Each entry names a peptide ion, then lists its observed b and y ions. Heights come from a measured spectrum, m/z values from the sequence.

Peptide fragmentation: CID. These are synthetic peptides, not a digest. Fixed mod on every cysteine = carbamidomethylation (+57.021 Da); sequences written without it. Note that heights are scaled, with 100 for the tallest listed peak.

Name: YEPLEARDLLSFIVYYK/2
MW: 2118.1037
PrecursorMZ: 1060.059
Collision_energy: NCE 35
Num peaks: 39
310.176 6 y2
390.166 10 b3
473.239 12 y3
503.250 6 b4
516.792 3 y8 2+
544.275 3 b9 2+
572.308 15 y4
573.334 3 y9 2+
600.817 6 b10 2+
632.293 6 b5
685.392 12 y5
703.330 3 b6
717.867 12 b12 2+
744.417 30 y12 2+
774.409 19 b13 2+
808.938 9 y13 2+
832.460 16 y6
859.431 16 b7
905.475 10 b15 2+
914.006 100 y15 2+
919.492 24 y7
974.458 46 b8
978.527 7 y16 2+
987.006 8 b16 2+
1032.576 72 y8
1087.542 7 b9
1145.661 9 y9
1200.626 18 b10
1260.688 14 y10
1287.658 7 b11
1416.789 14 y11
1434.726 17 b12
1487.826 18 y12
1547.810 38 b13
1616.868 1 y13
1646.879 40 b14
1809.942 28 b15
1956.048 1 y16
1973.005 4 b16

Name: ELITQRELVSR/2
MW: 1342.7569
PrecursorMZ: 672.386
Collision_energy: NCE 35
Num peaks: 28
243.134 8 b2
262.151 9 y2
302.177 1 y5 2+
356.218 2 b3
361.219 8 y3
371.216 4 b6 2+
380.227 3 y6 2+
435.738 5 b7 2+
444.257 4 y7 2+
457.266 5 b4
474.303 29 y4
492.280 2 b8 2+
494.780 6 y8 2+
551.322 9 y9 2+
585.324 10 b5
585.330 10 b10 2+
603.346 15 y5
607.864 100 y10 2+
741.425 5 b6
759.447 2 y6
870.468 25 b7
887.506 2 y7
983.552 7 b8
988.553 3 y8
1082.620 12 b9
1101.637 1 y9
1169.652 17 b10
1214.722 1 y10

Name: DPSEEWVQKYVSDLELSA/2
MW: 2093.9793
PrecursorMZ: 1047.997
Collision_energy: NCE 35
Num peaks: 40
300.119 1 b3
419.214 3 y4
429.162 1 b4
532.298 3 y5
550.256 1 b9 2+
558.204 14 b5
631.788 1 b10 2+
647.325 2 y6
676.359 1 y12 2+
681.322 3 b11 2+
724.838 1 b12 2+
734.357 11 y7
744.284 9 b6
769.398 1 y13 2+
782.352 10 b13 2+
833.425 4 y8
838.894 16 b14 2+
843.352 16 b7
898.441 1 y15 2+
903.415 72 b15 2+
941.957 4 y16 2+
959.957 100 b16 2+
971.411 13 b8
990.483 4 y17 2+
996.488 5 y9
1003.473 77 b17 2+
1099.505 8 b9
1124.583 7 y10
1252.642 7 y11
1262.569 11 b10
1351.710 4 y12
1361.637 52 b11
1448.669 10 b12
1537.790 1 y13
1563.696 8 b13
1666.832 1 y14
1676.780 12 b14
1805.823 4 b15
1882.907 1 y16
1918.907 1 b16

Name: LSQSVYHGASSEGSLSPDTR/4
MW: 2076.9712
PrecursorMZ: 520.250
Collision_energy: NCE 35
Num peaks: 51
175.119 1 y1
196.100 1 y3 2+
201.123 8 b2
244.627 28 y4 2+
276.167 3 y2
288.143 22 y5 2+
329.182 1 b3
344.685 6 y6 2+
388.201 2 y7 2+
391.194 4 y3
408.206 4 b7 2+
416.214 2 b4
416.712 3 y8 2+
467.552 1 y14 3+
472.235 3 b9 2+
481.233 1 y9 2+
488.246 100 y4
515.282 1 b5
515.751 1 b10 2+
559.267 1 b11 2+
568.265 1 y11 2+
575.278 58 y5
603.784 1 y12 2+
623.789 5 b12 2+
626.626 12 y18 3+
632.294 2 y13 2+
652.299 14 b13 2+
655.636 5 y19 3+
678.346 11 b6
688.362 15 y6
695.815 41 b14 2+
700.824 1 y14 2+
752.357 36 b15 2+
775.394 1 y7
782.355 1 y15 2+
815.405 1 b7
831.890 1 y16 2+
832.416 1 y8
844.400 1 b17 2+
872.426 1 b8
875.406 1 y17 2+
943.463 1 b9
952.437 1 b19 2+
961.458 1 y9
982.951 1 y19 2+
1030.495 1 b10
1048.491 1 y10
1117.527 1 b11
1246.570 1 b12
1303.591 1 b13
1390.623 1 b14

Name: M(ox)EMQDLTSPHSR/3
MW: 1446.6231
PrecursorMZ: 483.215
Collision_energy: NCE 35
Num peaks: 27
175.119 6 y1
200.109 11 y3 2+
248.635 29 y4 2+
262.151 8 y2
277.085 14 b2
292.151 30 y5 2+
342.675 16 y6 2+
399.210 50 y3
399.217 50 y7 2+
408.126 22 b3
456.730 27 y8 2+
496.263 57 y4
520.760 33 y9 2+
536.184 14 b4
583.295 35 y5
586.280 100 y10 2+
593.747 5 b10 2+
637.263 2 b11 2+
650.801 76 y11 2+
651.211 76 b5
684.342 28 y6
764.295 10 b6
797.426 5 y7
865.343 3 b7
912.453 5 y8
952.375 1 b8
1040.512 1 y9

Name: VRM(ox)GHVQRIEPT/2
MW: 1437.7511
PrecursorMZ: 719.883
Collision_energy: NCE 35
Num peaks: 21
217.118 4 y2
256.177 2 b2
346.161 1 y3
403.212 1 b3
459.245 9 y4
460.234 1 b4
490.764 14 b8 2+
547.306 11 b9 2+
592.298 1 y10 2+
597.293 2 b5
611.827 100 b10 2+
615.346 5 y5
670.349 10 y11 2+
696.361 4 b6
743.405 3 y6
824.420 3 b7
842.473 4 y7
979.532 3 y8
980.521 1 b8
1036.553 5 y9
1183.589 5 y10

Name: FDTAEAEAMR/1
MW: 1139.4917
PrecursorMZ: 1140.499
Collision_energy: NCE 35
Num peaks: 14
364.150 1 b3
377.197 5 y3
435.187 1 b4
506.239 1 y4
564.230 1 b5
577.276 13 y5
635.267 1 b6
706.319 1 y6
764.310 1 b7
777.356 2 y7
835.347 2 b8
878.404 100 y8
966.387 1 b9
993.431 1 y9

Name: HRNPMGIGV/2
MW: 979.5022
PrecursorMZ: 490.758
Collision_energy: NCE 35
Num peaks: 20
175.108 5 y2
253.135 2 b4 2+
288.192 2 y3
294.167 8 b2
318.655 6 b5 2+
345.213 3 y4
347.166 24 b6 2+
403.708 100 b7 2+
408.210 14 b3
422.229 12 y8 2+
432.219 62 b8 2+
476.254 3 y5
505.263 1 b4
573.307 9 y6
636.303 14 b5
687.349 6 y7
693.325 17 b6
806.409 10 b7
843.451 5 y8
863.430 8 b8

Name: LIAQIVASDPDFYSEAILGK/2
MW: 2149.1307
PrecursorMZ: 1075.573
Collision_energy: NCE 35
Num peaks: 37
317.218 3 y3
426.271 5 b4
430.302 3 y4
501.340 3 y5
539.355 10 b5
620.316 1 y11 2+
630.382 2 y6
638.424 15 b6
709.461 15 b7
717.414 8 y7
721.346 1 y13 2+
756.864 1 y14 2+
796.493 11 b8
806.399 1 y15 2+
862.941 1 y16 2+
880.477 7 y8
911.520 26 b9
926.970 3 y17 2+
962.489 4 y18 2+
1008.572 1 b10
1027.546 7 y9
1123.599 2 b11
1142.573 2 y10
1239.626 100 y11
1270.668 4 b12
1354.652 47 y12
1433.731 5 b13
1441.685 63 y13
1512.722 49 y14
1520.763 1 b14
1611.790 28 y15
1649.806 2 b15
1720.843 3 b16
1724.874 5 y16
1833.927 8 b17
1923.970 1 y18
1947.011 5 b18

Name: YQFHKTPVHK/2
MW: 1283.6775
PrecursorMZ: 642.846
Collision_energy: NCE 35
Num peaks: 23
284.172 8 y2
291.174 1 y5 2+
292.129 20 b2
355.221 1 y6 2+
383.240 2 y3
403.203 1 b6 2+
423.751 4 y7 2+
439.198 7 b3
480.293 28 y4
497.285 34 y8 2+
501.264 1 b8 2+
569.793 100 b9 2+
576.257 17 b4
581.341 31 y5
704.352 30 b5
709.436 24 y6
805.399 21 b6
846.494 24 y7
902.452 1 b7
993.563 30 y8
1001.520 30 b8
1121.621 1 y9
1138.579 11 b9

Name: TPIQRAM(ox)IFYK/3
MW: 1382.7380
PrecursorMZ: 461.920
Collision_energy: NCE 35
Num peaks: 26
147.113 4 y1
199.108 21 b2
229.126 2 y3 2+
298.679 5 b5 2+
310.176 2 y2
312.192 6 b3
334.198 2 b6 2+
359.186 3 y5 2+
394.704 5 y6 2+
440.250 18 b4
457.245 1 y3
472.755 7 y7 2+
536.784 45 y8 2+
537.792 12 b9 2+
570.329 7 y4
593.326 100 y9 2+
596.352 2 b5
619.324 9 b10 2+
641.852 41 y10 2+
667.389 2 b6
717.364 1 y5
788.401 3 y6
814.424 1 b7
927.508 1 b8
944.502 1 y7
1074.576 1 b9